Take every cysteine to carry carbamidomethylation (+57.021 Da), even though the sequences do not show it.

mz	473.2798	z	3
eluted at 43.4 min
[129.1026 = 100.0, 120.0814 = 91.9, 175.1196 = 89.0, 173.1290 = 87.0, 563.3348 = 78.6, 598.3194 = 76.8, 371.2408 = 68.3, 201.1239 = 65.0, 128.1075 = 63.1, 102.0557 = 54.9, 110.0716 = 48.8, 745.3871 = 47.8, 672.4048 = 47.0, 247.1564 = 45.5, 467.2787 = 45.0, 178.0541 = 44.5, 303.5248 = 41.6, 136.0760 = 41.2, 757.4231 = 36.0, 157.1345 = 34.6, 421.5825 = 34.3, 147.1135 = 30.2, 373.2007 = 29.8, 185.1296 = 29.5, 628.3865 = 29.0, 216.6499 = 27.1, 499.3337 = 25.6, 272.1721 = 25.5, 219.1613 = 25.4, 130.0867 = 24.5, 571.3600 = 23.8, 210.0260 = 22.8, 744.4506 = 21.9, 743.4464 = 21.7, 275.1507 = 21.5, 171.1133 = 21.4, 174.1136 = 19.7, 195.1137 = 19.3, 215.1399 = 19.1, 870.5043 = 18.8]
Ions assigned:
175.1196 y1 +R
371.2408 y3 +PV
499.3337 y4 +K
628.3865 y5 +E
757.4231 y6 +E
870.5043 y7 +L
563.3348 y10 2+ +AAL
421.5825 y11 3+ +H
275.1507 b2-H2O
128.1075 a1
467.2787 precursor-H2O 3+
102.0557 imm. E
110.0716 imm. H
Possible peptides:
- (ac)-IHAALLEEKPVR: 0.85
Mass error: +6.1 ppm | Backbone bonds with an ion: 8 of 11 | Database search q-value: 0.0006 | Protein match: Ribosome-binding ATPase YchF (ychF, A0ABT6TU18) | Residues: 168-179 | Measured neutral mass: 1416.818 Da | Order not fixed by the main ion series: A3-L5, P10-V11

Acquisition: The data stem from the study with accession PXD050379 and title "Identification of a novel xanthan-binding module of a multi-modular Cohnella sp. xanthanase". Species: Cohnella sp. Experimental condition: strain: 56 VKM B-36720; genome: JAZDQE000000000; material: culture supernatant (secretome); extract: in-gel tryptic digest. Digestion of the proteins employed trypsin. Data were collected with HCD fragmentation on Q Exactive HF.